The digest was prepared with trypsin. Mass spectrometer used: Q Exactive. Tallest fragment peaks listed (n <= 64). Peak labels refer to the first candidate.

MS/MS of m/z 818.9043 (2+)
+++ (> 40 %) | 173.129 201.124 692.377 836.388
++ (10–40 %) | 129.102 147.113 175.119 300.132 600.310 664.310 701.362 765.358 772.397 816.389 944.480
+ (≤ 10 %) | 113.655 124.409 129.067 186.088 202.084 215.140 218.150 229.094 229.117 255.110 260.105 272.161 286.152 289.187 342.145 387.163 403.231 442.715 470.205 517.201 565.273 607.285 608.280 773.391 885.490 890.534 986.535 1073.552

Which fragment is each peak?
- y1 +K, 147.11
- y2 +A, 218.15
- y3 +A, 289.19
- y4 +N, 403.23
- y6 +GM(ox), 607.29
- y7 +G, 664.31
- y8 +T, 765.36
- y9 +A, 836.39
- b2 +SI, 201.12
- b3 +A, 272.16
- y1-H2O, 129.10
- y7-CH4SO, 600.31
- y8-CH4SO, 701.36
- y9-CH4SO, 772.40
- a2, 173.13
- internal-AG, 129.07
- internal-NA, 186.09
- internal-NS, 202.08
- internal-TL, 215.14
- internal-GGN, 229.09
- internal-AGGN, 300.13

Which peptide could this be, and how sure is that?
SIAGGNSTLATGGM(ox)NAAK (0.99)

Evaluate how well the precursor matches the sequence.
The error is +3.3 ppm relative to the theoretical m/z of 818.9016.

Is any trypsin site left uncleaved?
No site was missed.